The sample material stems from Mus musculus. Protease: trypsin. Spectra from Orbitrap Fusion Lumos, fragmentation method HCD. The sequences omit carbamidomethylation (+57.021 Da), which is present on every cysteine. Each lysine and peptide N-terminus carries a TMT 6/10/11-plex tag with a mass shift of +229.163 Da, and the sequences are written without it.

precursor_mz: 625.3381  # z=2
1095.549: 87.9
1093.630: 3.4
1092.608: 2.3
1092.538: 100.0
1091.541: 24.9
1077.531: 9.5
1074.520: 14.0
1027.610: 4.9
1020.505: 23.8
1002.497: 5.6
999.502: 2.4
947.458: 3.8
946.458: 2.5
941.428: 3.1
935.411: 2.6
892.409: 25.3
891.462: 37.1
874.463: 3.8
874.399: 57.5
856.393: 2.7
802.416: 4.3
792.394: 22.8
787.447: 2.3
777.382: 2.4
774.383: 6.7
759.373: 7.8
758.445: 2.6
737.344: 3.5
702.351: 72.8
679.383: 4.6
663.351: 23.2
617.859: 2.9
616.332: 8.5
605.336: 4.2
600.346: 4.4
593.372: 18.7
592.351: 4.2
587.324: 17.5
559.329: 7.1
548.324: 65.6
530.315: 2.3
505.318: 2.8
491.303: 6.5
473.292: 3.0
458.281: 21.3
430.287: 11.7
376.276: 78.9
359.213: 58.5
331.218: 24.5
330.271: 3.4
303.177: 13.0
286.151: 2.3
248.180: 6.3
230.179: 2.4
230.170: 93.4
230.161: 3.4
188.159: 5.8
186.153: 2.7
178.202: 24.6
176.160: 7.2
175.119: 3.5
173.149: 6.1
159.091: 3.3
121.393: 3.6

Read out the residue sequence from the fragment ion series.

Taking the precursor at m/z 625.3381 with its charge of 2+, we get a neutral mass of 1248.662 Da.

y ladder from the C-terminus, baseline water + proton = 19.018:
y1 376.276: +357.258 = K(+229.16)
y2 491.303: +115.027 = D
y3 548.324: +57.021 = G
y4 663.351: +115.027 = D
y5 792.394: +129.043 = E
y6 891.462: +99.068 = V
MH+ - last y ion: 358.21 = E with the terminal +229.16

Reading the b ions from the N-terminus, with a proton (1.007) as the start:
b1 359.213: +358.206 = E with the terminal +229.16
b2 458.281: +99.068 = V
b3 587.324: +129.043 = E
b4 702.351: +115.027 = D
b5 759.373: +57.022 = G
b6 874.399: +115.026 = D
From the last b ion up to MH+ less water: 357.26 = K(+229.16)

So the match is EVEDGDK, and its mass works out to 1248.660 Da.

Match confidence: very high, 99%
Peaks accounted for: 230.170: tag ion, 331.218: a1+, 359.213: b1+, 376.276: y1+, 430.287: a2+, 458.281: b2+, 473.292: y2-H2O+, 491.303: y2+, 530.315: y3-H2O+, 548.324: y3+, 559.329: a3+, 587.324: b3+, 616.332: prec-H2O++, 663.351: y4+, 702.351: b4+, 759.373: b5+, 774.383: y5-H2O+, 792.394: y5+, 856.393: b6-H2O+, 874.399: b6+, 891.462: y6+